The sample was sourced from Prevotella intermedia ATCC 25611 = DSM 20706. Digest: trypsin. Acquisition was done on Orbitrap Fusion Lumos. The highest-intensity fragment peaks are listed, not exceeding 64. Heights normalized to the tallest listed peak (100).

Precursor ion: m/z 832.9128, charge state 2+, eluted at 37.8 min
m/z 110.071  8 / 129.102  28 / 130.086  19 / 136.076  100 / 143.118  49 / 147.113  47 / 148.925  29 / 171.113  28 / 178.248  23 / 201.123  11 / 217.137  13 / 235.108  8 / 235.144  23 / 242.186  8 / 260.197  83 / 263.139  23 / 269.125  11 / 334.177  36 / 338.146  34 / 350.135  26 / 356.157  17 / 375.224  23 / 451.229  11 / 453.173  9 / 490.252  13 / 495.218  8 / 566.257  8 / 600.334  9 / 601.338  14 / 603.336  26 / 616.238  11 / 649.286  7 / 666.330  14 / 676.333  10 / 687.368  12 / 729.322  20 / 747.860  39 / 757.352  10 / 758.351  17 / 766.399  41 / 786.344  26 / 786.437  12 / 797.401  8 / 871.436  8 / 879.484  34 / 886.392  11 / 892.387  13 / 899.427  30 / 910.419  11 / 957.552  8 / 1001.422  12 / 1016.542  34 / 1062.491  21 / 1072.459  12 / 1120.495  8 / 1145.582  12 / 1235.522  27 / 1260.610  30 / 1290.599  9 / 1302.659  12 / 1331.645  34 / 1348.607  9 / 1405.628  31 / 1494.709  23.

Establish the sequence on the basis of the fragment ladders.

For precursor m/z 832.9128 and charge 2+: neutral mass 1663.811 Da.

y ions read from the C-terminal end; the starting point is water plus a proton (19.018):
y1 147.113: +128.095 = K
y2 260.197: +113.084 = L/I
y3 375.224: +115.027 = D
y4 490.252: +115.028 = D
y5 603.336: +113.084 = L/I
y6 766.399: +163.063 = Y
y7 879.484: +113.085 = L/I
y8 1016.542: +137.058 = H
y9 1145.582: +129.040 = E
y10 1260.610: +115.028 = D
y11 1331.645: +71.035 = A
y12 1494.709: +163.064 = Y
Gap from the last y ion to MH+: 170.11 = possibly A + V, or G + L/I

b series from the N-terminal end, starting value H+ (1.007):
b2 171.113: +170.106 = possibly A + V, or G + L/I
b3 334.177: +163.064 = Y
b ion 649.286: +315.109 = possibly E + W
b ion 786.344: +137.058 = H
b ion 899.427: +113.083 = L/I
b ion 1062.491: +163.064 = Y
b ion 1290.599: +228.108 = possibly D + L/I, or E + V, or M + P
b ion 1405.628: +115.029 = D
The whole peptide (MH+ - H2O) lies 241.18 above the last b ion, matching possibly K + L/I

Putting the steps together: <170.106>YADEHLYLDDLK. This is not a full sequence. Each L may be isoleucine.

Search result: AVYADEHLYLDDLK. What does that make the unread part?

170.106 = AV (calculated 170.106)
Total: 1663.809 Da calculated, 1663.811 Da from the precursor.

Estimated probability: 0.99
Ions assigned: 110.071 = imm(H); 129.102 = y1-H2O+; 130.086 = y1-NH3+; 136.076 = imm(Y); 143.118 = a2+; 147.113 = y1+; 171.113 = b2+; 235.108 = internal YA; 235.144 = internal VY-CO; 242.186 = y2-H2O+; 260.197 = y2+; 263.139 = internal VY; 334.177 = b3+; 350.135 = internal YAD; 375.224 = y3+; 453.173 = internal ADEH; 490.252 = y4+; 495.218 = internal DEHL; 603.336 = y5+; 649.286 = b6+; 666.330 = y11++; 747.860 = y12++; 758.351 = a7+; 766.399 = y6+; 786.344 = b7+; 797.401 = y13++; 871.436 = a8+; 879.484 = y7+; 899.427 = b8+; 1016.542 = y8+; 1062.491 = b9+; 1145.582 = y9+; 1260.610 = y10+; 1290.599 = b11+; 1331.645 = y11+; 1405.628 = b12+; 1494.709 = y12+